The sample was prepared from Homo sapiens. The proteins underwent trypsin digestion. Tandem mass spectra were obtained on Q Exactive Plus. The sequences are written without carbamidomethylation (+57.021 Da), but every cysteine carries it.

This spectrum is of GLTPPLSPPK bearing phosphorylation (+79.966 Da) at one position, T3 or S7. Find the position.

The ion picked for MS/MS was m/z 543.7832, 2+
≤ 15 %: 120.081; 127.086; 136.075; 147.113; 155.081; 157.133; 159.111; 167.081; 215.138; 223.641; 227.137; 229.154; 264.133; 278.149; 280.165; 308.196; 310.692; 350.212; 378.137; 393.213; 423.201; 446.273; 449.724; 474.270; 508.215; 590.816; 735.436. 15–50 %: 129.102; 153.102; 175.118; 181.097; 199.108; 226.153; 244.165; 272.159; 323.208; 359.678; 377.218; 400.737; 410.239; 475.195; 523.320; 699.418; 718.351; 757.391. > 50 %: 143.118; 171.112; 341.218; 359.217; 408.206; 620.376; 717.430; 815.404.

The site turns out to be S7: GLTPPLS(ph)PPK. Judged by y7(2+) at 408.206, y6 at 718.351 and y7 at 815.404, the fit is to S7 and not to T3.

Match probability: 0.99
Peak identities:
| m/z | ion |
|---|---|
| 129.10 | y1-H2O |
| 143.12 | a2 |
| 147.11 | y1 |
| 153.10 | b2-H2O |
| 171.11 | b2 |
| 181.10 | internal-TP-H2O |
| 199.11 | internal-TP |
| 215.14 | internal-LT |
| 226.15 | y2-H2O |
| 227.14 | y2-NH3 |
| 244.17 | y2 |
| 272.16 | b3 |
| 308.20 | internal-PPL |
| 310.69 | y6-H3PO4(2+) |
| 323.21 | y3-H2O |
| 341.22 | y3 |
| 359.22 | y7-H3PO4(2+) |
| 359.68 | y6(2+) |
| 408.21 | y7(2+) |
| 410.24 | y4-H3PO4 |
| 449.72 | y8-H2O(2+) |
| 475.20 | internal-PPLS(ph) |
| 508.22 | y4 |
| 523.32 | y5-H3PO4 |
| 620.38 | y6-H3PO4 |
| 717.43 | y7-H3PO4 |
| 718.35 | y6 |
| 815.40 | y7 |